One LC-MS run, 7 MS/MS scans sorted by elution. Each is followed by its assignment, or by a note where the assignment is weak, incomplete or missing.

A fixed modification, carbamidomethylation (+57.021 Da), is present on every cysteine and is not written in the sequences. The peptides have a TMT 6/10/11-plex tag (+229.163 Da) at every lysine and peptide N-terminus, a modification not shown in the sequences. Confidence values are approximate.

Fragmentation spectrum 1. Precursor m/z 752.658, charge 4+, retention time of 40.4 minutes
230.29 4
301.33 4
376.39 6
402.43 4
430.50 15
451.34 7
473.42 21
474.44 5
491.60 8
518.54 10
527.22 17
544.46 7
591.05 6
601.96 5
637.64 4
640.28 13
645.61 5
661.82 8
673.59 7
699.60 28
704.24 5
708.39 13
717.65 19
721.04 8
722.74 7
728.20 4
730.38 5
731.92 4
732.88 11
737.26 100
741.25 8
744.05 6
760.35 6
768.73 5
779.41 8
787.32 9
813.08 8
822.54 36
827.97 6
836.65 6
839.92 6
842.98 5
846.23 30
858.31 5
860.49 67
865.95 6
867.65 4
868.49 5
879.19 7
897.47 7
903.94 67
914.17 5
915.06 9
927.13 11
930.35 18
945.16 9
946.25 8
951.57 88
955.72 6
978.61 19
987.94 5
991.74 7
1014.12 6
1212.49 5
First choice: AEPPKAPEQEQAAPGPAAGGEAPK and a sodium ion in place of a proton (+21.982 Da), position not fixed by the fragments (0.90)
Measured neutral mass: 3006.603 Da
Ion assignments:
301.33: b1
376.39: y1
473.42: y2
474.44: y2 isotope
491.60: b5^2
527.22: b3
544.46: y3
640.28: b8^2
661.82: y13^2
673.59: y4
730.38: y5
787.32: y6
860.49: y22^3
879.19: b12^2
930.35: y17^2
978.61: y18^2
991.74: b15^2
1014.12: y19^2

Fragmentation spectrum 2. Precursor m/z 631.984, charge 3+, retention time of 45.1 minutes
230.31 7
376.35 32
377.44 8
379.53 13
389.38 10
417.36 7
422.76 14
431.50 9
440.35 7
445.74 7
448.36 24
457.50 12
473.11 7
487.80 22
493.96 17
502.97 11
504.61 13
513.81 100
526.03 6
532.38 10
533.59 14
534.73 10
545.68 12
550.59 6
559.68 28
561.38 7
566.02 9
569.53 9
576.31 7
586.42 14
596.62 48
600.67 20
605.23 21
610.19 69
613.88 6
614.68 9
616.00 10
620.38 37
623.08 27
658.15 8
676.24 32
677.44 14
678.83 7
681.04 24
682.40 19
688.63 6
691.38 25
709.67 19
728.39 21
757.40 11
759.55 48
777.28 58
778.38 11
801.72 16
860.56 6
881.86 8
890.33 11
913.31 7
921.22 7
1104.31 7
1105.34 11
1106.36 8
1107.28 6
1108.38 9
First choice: AVIPM(+15.99)SCITN(+0.98)GSGANR (0.80); AVIP(+15.99)MSCITN(+0.98)GSGANR (0.15)
Measured neutral mass: 1892.930 Da
Ion assignments (first sequence):
389.38: y8^2
417.36: y4
445.74: y9^2
526.03: y10^2
561.38: y6
569.53: y11^2
610.19: b9^2 or b4
658.15: y7-H2O or b10-H2O^2
676.24: y7
682.40: y13-H2O^2
691.38: y13^2
757.40: b5
777.28: y8
778.38: y8 isotope
860.56: b15^2
890.33: y9

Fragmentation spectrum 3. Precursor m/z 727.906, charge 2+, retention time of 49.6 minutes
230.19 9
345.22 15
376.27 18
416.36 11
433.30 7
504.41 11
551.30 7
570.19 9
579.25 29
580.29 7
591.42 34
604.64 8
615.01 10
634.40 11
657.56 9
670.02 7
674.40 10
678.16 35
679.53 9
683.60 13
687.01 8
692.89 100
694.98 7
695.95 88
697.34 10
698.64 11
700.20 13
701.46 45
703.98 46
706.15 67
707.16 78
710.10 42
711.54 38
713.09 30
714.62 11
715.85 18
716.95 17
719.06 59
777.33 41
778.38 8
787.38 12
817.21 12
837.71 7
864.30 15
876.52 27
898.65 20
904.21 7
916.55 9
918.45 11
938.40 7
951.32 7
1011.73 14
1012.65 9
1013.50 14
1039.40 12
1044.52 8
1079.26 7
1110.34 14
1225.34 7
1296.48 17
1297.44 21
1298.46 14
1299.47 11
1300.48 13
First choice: N(+0.98)AYVWSQK (0.99)
Measured neutral mass: 1453.797 Da; Residues whose order the peaks leave open: none
Ion assignments:
345.22: b1
376.27: y1
416.36: b2
504.41: y2
551.30: a3
579.25: b3
580.29: b3 isotope
591.42: y3
678.16: b4
719.06: p-H2O^2
777.33: y4
778.38: y4 isotope
864.30: b5
876.52: y5
951.32: b6
1039.40: y6

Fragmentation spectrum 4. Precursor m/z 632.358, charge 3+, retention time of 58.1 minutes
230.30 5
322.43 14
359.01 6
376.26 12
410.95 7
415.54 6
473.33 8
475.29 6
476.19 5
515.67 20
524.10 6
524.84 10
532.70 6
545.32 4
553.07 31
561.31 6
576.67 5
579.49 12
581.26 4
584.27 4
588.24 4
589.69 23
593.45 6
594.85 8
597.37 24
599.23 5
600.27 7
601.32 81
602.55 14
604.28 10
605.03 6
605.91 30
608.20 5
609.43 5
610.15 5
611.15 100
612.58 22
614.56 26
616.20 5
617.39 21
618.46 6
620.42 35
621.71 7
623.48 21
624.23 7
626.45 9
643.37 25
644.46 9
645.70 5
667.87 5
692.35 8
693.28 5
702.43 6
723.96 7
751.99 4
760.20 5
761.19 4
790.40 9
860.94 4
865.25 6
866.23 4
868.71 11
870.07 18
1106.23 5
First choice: VLHLQEN(+0.98)NIQTISR (0.35); VLHLQENN(+0.98)IQTISR (0.15); VLHLQENNIQ(+0.98)TISR (0.10)
Measured neutral mass: 1894.052 Da
Ion assignments (first sequence):
475.29: b6^2
561.31: b3-H2O
579.49: b3
589.69: b8^2
604.28: y5
626.45: p-H2O^3
692.35: b4
693.28: b4 isotope
860.94: b13^2

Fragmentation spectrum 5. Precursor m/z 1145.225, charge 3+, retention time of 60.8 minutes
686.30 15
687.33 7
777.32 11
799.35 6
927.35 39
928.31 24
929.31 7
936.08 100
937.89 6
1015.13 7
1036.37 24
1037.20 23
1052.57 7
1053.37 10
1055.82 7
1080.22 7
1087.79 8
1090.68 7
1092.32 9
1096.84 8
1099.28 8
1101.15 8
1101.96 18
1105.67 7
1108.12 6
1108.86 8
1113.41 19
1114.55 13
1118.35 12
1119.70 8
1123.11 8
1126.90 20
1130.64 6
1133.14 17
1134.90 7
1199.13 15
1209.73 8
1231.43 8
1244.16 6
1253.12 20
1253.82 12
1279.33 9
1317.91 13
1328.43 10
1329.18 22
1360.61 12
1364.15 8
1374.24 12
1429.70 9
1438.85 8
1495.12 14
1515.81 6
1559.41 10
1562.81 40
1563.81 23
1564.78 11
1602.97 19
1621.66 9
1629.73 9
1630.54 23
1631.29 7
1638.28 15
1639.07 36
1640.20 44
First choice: SGALQIESSEESDQGKYECVATNSAGTR as its M+1 isotope (0.98)
Measured neutral mass: 3432.653 Da (M+1 peak); Residues whose order the peaks leave open: S1-A3, L4-Q5, S9-E10, S12-D13, Q14-K16, Y17-E18, T22-T27
Ion assignments:
686.30: b5
687.33: b5 isotope
777.32: y8
799.35: b6
927.35: y15-H2O^2 or y15-NH3^2
936.08: y15^2
1036.37: y10
1053.37: b16^2
1101.96: y18^2
1199.13: b18^2
1209.73: y20^2
1231.43: b10
1244.16: y21-H2O^2
1253.12: y21^2
1279.33: b19^2
1317.91: y22^2
1328.43: y12
1360.61: b11
1364.15: b21^2
1374.24: y23^2
1495.12: y25^2
1562.81: b13
1563.81: b13 isotope
1629.73: b27^2

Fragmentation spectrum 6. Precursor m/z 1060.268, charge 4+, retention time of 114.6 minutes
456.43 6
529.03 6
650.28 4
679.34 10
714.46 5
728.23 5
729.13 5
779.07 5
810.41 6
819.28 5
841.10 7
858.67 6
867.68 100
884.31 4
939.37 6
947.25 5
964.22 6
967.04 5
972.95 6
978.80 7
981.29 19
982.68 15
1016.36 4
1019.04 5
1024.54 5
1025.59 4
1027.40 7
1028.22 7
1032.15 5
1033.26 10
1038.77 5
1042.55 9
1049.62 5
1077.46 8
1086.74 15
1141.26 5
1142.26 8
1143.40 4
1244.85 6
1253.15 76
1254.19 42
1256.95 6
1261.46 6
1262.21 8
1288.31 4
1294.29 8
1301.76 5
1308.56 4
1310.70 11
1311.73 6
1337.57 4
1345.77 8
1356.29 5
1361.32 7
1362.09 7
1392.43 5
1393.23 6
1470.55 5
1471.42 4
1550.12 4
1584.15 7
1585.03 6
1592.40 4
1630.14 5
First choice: ELGLREENEGVYN(+0.98)GSWGGRGEVITTYCPANNEPIAR (0.85)
Measured neutral mass: 4237.043 Da; Residues whose order the peaks leave open: E1-G10, Y12-N13, G14-C27, A29-E32, P33-R36
Ion assignments:
456.43: y4
679.34: b10^2
867.68: b13^2
884.31: y8
981.29: y9
1086.74: b27^3
1253.15: y23^2
1392.43: y25^2

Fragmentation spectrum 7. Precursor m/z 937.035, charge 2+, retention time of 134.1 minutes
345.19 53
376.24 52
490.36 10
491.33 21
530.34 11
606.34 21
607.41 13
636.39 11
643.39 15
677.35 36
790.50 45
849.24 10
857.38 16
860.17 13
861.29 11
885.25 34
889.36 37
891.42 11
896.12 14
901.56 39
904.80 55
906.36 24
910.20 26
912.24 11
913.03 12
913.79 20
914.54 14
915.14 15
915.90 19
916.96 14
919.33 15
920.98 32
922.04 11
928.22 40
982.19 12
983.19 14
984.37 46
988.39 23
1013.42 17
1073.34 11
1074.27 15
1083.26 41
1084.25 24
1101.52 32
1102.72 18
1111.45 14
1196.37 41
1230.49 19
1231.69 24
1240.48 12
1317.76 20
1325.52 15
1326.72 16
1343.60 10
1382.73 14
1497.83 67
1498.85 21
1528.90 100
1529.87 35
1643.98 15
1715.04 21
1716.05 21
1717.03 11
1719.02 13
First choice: N(+0.98)NALNQVVLWDK (0.90); NN(+0.98)ALNQVVLWDK (0.05)
Measured neutral mass: 1872.055 Da; Residues whose order the peaks leave open: N2-A3, N5-Q6
Ion assignments (first sequence):
345.19: b1
376.24: y1
491.33: y2
530.34: b3
643.39: b4
677.35: y3
790.50: y4
857.38: a6
885.25: b6
889.36: y5
928.22: p-H2O^2
984.37: b7
988.39: y6
1083.26: b8
1084.25: b8 isotope
1196.37: b9
1230.49: y8
1326.72: y9-NH3
1343.60: y9
1382.73: b10
1497.83: b11
1498.85: b11 isotope
1528.90: y11
1529.87: y11 isotope

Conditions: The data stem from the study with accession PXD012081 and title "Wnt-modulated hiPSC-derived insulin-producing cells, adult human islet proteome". Species of origin: Homo sapiens. Recorded for this sample: run type: fraction series; material: hiPSC-derived pancreatic endocrine cells and adult pancreatic islets (mixed in TMT pool); extract: basic pH reversed-phase peptide fraction. Cleavage enzyme: trypsin. Which instrument and fragmentation? Orbitrap Fusion and CID. The fragment scans are low resolution (about ±0.5 m/z).